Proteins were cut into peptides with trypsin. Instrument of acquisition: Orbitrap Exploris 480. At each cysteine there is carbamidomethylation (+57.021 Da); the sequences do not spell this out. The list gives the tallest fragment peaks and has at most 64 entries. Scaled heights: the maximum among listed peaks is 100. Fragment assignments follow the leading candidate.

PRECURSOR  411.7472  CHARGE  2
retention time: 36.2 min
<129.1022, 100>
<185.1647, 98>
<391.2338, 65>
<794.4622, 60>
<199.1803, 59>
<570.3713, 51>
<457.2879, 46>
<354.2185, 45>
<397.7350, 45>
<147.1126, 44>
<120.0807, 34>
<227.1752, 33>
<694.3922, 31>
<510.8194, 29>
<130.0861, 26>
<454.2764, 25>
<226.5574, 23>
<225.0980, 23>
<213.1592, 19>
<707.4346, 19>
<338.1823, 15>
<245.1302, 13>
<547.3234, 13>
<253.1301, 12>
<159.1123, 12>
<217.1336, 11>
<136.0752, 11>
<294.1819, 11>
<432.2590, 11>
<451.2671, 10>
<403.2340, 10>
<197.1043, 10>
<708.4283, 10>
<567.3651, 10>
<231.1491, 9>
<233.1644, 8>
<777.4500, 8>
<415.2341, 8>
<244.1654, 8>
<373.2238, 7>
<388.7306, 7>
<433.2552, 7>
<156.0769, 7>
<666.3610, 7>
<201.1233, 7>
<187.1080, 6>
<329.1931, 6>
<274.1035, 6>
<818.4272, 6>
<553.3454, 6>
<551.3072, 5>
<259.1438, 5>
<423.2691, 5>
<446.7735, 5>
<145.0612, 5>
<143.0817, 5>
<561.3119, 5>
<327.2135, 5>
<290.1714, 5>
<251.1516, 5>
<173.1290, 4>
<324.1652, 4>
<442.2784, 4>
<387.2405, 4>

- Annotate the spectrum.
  {"y1": 147.1126, "y2": 294.1819, "y3": 391.2338, "y5": 547.3234, "y6": 694.3922, "b4": 432.2590, "y1-H2O": 129.1022, "y1-NH3": 130.0861, "y3-H2O": 373.2238, "b2-NH3": 259.1438, "b4-NH3": 415.2341, "prec-NH3++": 403.2340, "F immonium": 120.0807}

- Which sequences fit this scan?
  {"KFGVPFK": "99%"}
Looks chimeric with: VILLSHLGRPK [z=3] - b2 213.1592, y2 244.1654, y4 457.2879, y5 570.3713, y6 707.4346, y7 794.4622